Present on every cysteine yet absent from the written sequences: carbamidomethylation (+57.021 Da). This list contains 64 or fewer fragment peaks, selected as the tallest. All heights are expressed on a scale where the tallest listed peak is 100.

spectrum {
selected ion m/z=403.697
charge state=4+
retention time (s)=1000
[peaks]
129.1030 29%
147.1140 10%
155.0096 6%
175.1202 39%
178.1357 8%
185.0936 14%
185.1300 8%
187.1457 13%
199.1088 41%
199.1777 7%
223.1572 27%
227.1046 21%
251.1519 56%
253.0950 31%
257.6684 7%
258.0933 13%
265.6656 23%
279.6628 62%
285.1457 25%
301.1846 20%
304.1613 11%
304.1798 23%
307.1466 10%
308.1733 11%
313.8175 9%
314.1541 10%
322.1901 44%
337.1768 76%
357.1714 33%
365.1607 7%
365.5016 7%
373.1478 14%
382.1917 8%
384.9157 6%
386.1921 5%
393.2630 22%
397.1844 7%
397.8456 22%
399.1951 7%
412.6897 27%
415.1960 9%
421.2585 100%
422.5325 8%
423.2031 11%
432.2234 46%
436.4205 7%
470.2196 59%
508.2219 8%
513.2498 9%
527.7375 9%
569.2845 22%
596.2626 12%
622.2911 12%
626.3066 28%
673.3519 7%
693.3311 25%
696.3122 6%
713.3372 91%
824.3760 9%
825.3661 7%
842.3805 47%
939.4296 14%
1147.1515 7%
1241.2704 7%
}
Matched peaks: 175.12 = y1, 304.16 = y2, 432.22 = y3, 569.28 = y4, 285.15 = y4++, 626.31 = y5, 713.34 = y6, 357.17 = y6++, 842.38 = y7, 939.43 = y8, 470.22 = y8++, 313.82 = y8+++, 527.74 = y9++, 596.26 = y10++, 397.85 = y10+++, 251.15 = b2, 322.19 = b3, 421.26 = b4, 279.66 = b5++, 673.35 = b6, 337.18 = b6++, 415.20 = y3-NH3, 696.31 = y6-NH3, 824.38 = y7-H2O, 412.69 = y7-H2O++, 304.18 = b3-H2O, 513.25 = b10-H2O++, 223.16 = a2, 393.26 = a4, 399.20 = prec-H2O++++, 185.13 = internal LA, 199.11 = internal PE-CO, 227.10 = internal PE, 253.10 = internal HD, 308.17 = internal AVH, 423.20 = internal AVHD, 508.22 = internal PESGH, 314.15 = y8+++ M+1
Matches:
- HLAVHDPESGHQER (confident)
Molecular formula: C67H102N24O23
Share of listed intensity explained: 79%
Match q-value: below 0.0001
Organism: Trichoplusia ni
Order not shown by the fragments: H1-L2

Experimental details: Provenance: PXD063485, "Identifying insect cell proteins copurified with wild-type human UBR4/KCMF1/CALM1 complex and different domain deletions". Species of origin: Trichoplusia ni. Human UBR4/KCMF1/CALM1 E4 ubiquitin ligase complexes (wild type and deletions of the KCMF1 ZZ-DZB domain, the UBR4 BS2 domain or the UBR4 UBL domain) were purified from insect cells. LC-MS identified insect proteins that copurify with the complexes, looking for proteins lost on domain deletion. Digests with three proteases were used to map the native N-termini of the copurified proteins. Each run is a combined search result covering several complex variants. Sample conditions: strain: High Five cells; material: purified recombinant human UBR4/KCMF1/CALM1 complex with copurified insect proteins; extract: HisTrap affinity and size-exclusion purification. Protein cleavage by trypsin. Instrument: Orbitrap Exploris 480, HCD.